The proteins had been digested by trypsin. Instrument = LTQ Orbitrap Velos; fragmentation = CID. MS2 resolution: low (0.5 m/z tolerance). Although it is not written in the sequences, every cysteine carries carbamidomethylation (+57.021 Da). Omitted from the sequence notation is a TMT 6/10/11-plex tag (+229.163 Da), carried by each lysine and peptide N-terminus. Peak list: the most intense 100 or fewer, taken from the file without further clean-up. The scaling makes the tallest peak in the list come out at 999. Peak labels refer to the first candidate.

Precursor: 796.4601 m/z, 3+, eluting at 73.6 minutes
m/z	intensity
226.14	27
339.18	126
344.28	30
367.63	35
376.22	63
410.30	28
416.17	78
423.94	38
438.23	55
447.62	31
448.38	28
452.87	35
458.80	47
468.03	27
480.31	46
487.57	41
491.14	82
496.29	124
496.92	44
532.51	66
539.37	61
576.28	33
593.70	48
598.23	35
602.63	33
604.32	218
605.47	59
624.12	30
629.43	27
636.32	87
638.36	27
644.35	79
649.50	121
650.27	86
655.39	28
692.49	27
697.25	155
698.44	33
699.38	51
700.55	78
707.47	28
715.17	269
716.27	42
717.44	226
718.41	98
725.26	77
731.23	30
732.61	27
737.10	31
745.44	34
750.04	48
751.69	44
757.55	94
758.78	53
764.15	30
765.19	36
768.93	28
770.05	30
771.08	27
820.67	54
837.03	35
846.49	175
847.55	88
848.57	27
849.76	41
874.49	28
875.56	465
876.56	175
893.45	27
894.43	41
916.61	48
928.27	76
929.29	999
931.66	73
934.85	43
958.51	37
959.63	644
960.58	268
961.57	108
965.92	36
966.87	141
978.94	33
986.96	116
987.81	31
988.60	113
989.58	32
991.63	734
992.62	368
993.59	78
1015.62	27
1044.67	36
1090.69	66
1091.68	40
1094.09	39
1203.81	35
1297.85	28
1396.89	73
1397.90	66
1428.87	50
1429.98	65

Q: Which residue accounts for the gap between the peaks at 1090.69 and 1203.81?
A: Spacing 113.12 -> leucine or isoleucine (L/I), residue mass 113.08.

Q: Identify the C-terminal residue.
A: Arginine (R).

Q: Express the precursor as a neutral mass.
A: In daltons, 2386.358, from (m/z − 1.00728) × 3.

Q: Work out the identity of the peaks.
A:
644.35 y6
757.55 y7 +L
991.63 y9 +PH
496.29 y9(2+)
1090.69 y10 +V
1203.81 y11 +L
1428.87 y13 +PQ
715.17 y13(2+)
636.32 b4
846.49 b6 +PL
959.63 b7 +L
1297.85 b10 +PQL
649.50 b10(2+)
1396.89 b11 +V
929.29 b15(2+)
986.96 b16(2+) +D
847.55 b6 M+1
960.58 b7 M+1
992.62 y9 M+1
1091.68 y10 M+1
1397.90 b11 M+1

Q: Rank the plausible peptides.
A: {"SDFGPLLPQLVPHLLDVAAR": "99%"}

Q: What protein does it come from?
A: Importin N-terminal domain-containing protein (PCAL00307_LOCUS11484, A0A7S3ZW75), residues 637 to 656.

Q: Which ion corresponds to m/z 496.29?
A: m/z: 496.29 | Ion: y9(2+) | Description: the last 9 residues (PHLLDVAAR), charge 2+

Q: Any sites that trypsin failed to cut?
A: Missed sites: 0.

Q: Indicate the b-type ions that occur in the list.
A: b4, b6, b7, b10, b11, b15 and b16.